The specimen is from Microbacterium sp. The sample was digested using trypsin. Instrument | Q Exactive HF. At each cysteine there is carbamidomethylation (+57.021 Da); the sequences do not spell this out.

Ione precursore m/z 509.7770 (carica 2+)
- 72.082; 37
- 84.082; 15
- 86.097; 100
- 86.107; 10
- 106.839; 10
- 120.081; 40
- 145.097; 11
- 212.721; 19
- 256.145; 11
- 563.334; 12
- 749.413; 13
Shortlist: {"TAPWGALFR": "fairly high, 90%"}
PTMs: none | Theoretical neutral mass: 1017.5396 Da | Bonds covered: 2 of 8 | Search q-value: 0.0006
Fragment ions: 86.10 is imm(L/I); 120.08 is imm(F); 145.10 is a2; 563.33 is y5; 749.41 is y6